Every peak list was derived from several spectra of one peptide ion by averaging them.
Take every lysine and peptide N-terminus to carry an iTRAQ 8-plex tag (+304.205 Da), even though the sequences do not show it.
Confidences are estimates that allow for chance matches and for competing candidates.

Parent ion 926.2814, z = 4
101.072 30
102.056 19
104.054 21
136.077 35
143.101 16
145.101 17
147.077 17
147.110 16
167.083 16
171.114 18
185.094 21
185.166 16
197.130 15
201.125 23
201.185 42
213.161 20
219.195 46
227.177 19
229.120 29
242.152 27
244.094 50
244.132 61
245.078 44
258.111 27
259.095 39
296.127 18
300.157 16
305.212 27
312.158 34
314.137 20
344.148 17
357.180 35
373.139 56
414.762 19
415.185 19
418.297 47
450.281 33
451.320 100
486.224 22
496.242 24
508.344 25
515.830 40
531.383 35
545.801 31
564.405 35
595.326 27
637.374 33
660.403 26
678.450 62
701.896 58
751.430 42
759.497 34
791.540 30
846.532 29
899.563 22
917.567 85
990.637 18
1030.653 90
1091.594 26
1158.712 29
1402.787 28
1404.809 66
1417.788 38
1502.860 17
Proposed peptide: IIDLSAIQDEVILVAADLTPSETAQLNLK
Est. probability: 99%
Formula: C151[13C]14H281N39[15N]2O53
Share of listed intensity explained: 50%
Cleavages seen: 14 of 28
Assignments: imm(Q) 101.072; imm(E) 102.056; int VAA 242.152; int AAD 258.111; int PSE-H2O 296.127; int ADL 300.157; tag ion 305.212; int PSE 314.137; int DEV 344.148; int IQD 357.180; int QDE 373.139; int TPSE 415.185; b1+ 418.297; y1+ 451.320; int IQDE 486.224; b2+ 531.383; y2+ 564.405; y3+ 678.450; b4+ 759.497; y4+ 791.540; b5+ 846.532; b6-H2O+ 899.563; b6+ 917.567; y6+ 990.637; b7+ 1030.653; b8+ 1158.712; b10+ 1402.787; y10+ 1404.809

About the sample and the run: Sample species: Escherichia coli. Frag. method: HCD.